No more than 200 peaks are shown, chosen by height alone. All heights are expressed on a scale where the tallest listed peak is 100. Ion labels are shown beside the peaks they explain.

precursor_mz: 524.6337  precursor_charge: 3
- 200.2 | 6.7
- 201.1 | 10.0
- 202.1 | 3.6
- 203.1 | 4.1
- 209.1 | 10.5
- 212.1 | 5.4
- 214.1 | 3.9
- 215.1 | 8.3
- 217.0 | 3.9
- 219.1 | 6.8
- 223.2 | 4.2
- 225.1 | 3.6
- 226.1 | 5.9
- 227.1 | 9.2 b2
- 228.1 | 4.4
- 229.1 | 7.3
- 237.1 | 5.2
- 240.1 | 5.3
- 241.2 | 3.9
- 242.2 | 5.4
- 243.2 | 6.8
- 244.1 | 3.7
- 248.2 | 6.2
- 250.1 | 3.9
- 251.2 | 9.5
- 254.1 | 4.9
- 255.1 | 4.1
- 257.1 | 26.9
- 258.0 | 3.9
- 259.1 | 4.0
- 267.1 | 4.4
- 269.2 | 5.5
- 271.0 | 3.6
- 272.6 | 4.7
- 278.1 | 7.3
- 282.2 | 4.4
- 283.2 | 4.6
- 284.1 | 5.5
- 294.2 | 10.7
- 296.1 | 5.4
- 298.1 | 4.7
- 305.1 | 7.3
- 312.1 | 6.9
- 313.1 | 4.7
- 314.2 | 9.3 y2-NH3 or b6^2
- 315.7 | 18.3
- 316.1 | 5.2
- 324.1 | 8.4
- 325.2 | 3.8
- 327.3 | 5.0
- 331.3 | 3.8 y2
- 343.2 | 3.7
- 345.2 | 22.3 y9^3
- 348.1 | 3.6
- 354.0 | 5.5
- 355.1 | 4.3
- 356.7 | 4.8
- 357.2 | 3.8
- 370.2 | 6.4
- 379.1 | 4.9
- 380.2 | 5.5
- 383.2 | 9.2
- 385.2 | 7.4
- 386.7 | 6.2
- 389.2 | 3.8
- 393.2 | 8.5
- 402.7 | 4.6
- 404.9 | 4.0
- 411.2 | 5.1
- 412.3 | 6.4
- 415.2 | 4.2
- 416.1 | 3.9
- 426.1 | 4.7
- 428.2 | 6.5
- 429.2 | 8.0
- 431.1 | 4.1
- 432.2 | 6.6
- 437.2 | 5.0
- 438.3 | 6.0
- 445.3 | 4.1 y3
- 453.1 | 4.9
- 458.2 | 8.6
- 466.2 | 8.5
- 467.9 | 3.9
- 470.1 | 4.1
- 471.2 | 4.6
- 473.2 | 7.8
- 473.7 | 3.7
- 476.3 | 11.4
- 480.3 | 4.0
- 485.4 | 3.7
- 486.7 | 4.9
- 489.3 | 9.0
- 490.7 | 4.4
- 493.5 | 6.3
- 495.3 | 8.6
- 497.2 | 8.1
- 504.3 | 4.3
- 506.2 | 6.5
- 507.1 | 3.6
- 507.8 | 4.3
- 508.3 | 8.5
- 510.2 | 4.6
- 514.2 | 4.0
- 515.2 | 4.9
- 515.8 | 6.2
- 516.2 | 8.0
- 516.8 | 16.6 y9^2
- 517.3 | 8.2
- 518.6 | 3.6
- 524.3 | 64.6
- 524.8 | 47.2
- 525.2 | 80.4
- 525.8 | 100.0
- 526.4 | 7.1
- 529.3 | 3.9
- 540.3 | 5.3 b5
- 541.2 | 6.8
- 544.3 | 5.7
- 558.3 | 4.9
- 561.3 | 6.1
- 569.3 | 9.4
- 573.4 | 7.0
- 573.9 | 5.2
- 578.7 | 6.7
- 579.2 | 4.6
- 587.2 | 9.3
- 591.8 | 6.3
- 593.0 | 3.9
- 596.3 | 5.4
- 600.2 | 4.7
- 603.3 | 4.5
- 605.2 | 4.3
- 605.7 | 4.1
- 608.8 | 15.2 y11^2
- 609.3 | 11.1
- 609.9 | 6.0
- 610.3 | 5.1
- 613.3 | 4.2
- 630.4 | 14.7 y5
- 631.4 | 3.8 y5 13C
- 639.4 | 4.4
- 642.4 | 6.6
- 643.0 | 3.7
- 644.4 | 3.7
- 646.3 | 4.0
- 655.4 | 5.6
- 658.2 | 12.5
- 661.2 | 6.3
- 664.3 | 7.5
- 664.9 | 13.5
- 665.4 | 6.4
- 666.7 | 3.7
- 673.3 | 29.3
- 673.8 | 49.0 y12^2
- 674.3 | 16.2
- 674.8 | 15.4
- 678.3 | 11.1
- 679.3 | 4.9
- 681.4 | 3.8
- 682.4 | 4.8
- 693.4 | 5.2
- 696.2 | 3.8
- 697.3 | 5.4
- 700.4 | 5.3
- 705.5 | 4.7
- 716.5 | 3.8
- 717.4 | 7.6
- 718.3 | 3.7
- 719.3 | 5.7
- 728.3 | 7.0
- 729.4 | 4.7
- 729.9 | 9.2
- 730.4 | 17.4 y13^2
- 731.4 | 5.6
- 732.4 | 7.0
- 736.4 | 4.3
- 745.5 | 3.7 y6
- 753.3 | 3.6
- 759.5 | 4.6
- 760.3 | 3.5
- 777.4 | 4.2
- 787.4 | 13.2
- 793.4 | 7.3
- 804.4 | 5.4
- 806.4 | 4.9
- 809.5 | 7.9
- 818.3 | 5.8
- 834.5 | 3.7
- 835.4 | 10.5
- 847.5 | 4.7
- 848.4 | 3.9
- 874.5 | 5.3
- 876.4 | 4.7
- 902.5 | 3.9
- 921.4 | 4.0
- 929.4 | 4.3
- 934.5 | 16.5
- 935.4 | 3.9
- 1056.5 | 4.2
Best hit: LLEAISSLDGKNRR
Posterior probability: 0.99
Calculated monoisotopic mass: 1570.8791 Da
Bonds covered: 8 of 13
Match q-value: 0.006
Protein match: U3 small nucleolar RNA-associated protein 14 homolog A (UTP14A, Q9BVJ6)
Position in protein: 46-59
Protein's organism: Homo sapiens
Measured neutral mass: 1570.879 Da

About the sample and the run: Source organism: Homo sapiens. Proximity labeling with split TurboID in HEK293A cells co-transfected with NTD-RRP1B and CTD-PP1g, labeled with biotin for 4 h, to identify proteins near the RRP1B–PP1γ complex. Biotinylated proteins were affinity-purified and either digested on-bead or separated by SDS-PAGE. Sample details: strain: HEK293A; material: cells; genotype: co-transfected NTD-RRP1B and CTD-PP1g split TurboID; treatment: biotin labeling; time: 4 h biotin labeling; extract: streptavidin affinity purification, on-bead digestion. The digestion used trypsin. Tandem mass spectra were obtained on LTQ Orbitrap by means of HCD fragmentation. Fragments were measured at unit resolution, so match them within 0.5 m/z.